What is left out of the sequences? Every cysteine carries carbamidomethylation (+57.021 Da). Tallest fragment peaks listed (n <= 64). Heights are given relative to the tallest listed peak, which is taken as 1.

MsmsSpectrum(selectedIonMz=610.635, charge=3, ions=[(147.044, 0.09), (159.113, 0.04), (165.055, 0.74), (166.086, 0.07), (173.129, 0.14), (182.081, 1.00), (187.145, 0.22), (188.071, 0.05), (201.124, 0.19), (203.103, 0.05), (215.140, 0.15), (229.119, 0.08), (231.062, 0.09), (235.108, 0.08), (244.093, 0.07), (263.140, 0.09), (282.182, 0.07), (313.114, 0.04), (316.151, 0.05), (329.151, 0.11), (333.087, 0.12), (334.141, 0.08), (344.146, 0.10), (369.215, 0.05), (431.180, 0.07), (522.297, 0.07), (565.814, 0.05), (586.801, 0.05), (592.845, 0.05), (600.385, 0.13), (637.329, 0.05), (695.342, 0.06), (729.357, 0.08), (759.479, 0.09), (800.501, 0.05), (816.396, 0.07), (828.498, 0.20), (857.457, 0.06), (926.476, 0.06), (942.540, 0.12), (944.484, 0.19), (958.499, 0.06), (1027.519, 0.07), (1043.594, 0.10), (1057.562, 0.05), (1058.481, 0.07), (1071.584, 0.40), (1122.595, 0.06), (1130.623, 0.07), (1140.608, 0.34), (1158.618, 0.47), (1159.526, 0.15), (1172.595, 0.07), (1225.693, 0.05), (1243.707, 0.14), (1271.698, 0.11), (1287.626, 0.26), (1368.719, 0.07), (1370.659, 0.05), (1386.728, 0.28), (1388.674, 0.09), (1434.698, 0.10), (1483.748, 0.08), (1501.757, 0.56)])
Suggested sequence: LTKTRVENESLDDFY (firm)
Theoretical neutral mass: 1828.8843 Da; Cleavages seen: 10 of 14; Protein: Mitochondrial Ribosomal Protein, Small (mrps-30, O61818); Residues: 158-172; Species: Caenorhabditis elegans
Fragment assignments: 173.129 internal SL-CO | 182.081 y(1) | 187.145 a(2) | 201.124 internal SL | 215.140 b(2) | 229.119 internal VE | 231.062 internal DD | 244.093 internal EN | 316.151 internal SLD | 329.151 y(2) | 344.146 internal LDD | 431.180 internal SLDD | 600.385 b(5) | 800.501 a(7) | 816.396 b(14)-NH3²⁺ | 828.498 b(7) | 942.540 b(8) | 1043.594 a(9) | 1071.584 b(9) | 1130.623 a(10) | 1140.608 b(10)-H2O | 1158.618 b(10) | 1243.707 a(11) | 1271.698 b(11) | 1368.719 b(12)-H2O | 1386.728 b(12) | 1483.748 b(13)-H2O | 1501.757 b(13)

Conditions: This sample is of Caenorhabditis elegans origin. Sample details: strain: syp-4::ha(ie29); gfp::cosa-1(meIs8); genotype: HA-tagged SYP-4, GFP-tagged COSA-1; material: meiotic nuclei from germline; time: young adult (48 hours after L1); medium: peptone-enriched nematode growth medium with E. coli OP50; treatment: bait: anti-HA antibody (SYP-4::HA); extract: anti-HA immunoprecipitation, in-gel digestion. Protein cleavage by chymotrypsin.